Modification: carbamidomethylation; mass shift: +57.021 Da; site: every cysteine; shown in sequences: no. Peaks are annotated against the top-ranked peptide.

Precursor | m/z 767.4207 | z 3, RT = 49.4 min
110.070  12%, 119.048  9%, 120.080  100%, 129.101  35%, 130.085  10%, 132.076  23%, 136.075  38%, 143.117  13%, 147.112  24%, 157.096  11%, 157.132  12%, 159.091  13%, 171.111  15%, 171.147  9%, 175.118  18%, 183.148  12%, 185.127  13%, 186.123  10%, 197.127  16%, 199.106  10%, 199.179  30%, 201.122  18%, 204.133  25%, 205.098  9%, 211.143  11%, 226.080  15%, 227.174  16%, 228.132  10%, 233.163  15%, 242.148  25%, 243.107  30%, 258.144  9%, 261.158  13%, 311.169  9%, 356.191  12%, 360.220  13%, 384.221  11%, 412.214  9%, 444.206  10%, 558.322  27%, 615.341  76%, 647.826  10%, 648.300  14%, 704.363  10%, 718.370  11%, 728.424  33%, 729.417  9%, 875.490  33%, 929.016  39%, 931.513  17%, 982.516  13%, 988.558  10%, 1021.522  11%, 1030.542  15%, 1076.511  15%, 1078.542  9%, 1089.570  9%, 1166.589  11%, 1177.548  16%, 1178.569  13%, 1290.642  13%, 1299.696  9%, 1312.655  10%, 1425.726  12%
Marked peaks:
ion	m/z
y1 +K	147.112
y2 +G	204.133
y4 +GV	360.220
y6 +PT	558.322
y7 +G	615.341
y8 +L	728.424
y9 +F	875.490
y18^2+	929.016
b3 +AGL	242.148
b5 +SD	444.206
b13	1312.655
b14 +L	1425.726
y1-18	129.101
y1-17	130.085
y2-18	186.123
b4-18	311.169
b13-18^2+	647.826
b14-18^2+	704.363
GL-28 internal	143.117
GV internal	157.096
GL internal	171.111
PI-28 internal	183.148
PT internal	199.106
LS internal	201.122
PI internal	211.143
FL-28 internal	233.163
GLS internal	258.144
FL internal	261.158
PTGVG internal	412.214
imm. F	120.080
Candidate sequences:
#1 AGLSDPNRPIGSFLFLGPTGVGK, 99%
Modified residues: none
Chemical formula: C105H166N28O30
Theoretical neutral mass: 2299.2325 Da
Share of listed intensity explained: 57%
Precursor neutral mass: 2299.240 Da

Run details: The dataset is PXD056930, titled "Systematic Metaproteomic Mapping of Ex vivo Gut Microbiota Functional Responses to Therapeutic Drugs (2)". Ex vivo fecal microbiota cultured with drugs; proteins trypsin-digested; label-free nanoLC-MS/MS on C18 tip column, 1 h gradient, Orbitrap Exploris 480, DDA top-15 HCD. Sample conditions: organism: human gut metagenome; material: feces (ex vivo cultured gut microbiota). Peptides were produced with trypsin as the protease. How were the spectra acquired? On Orbitrap Exploris 480, using HCD.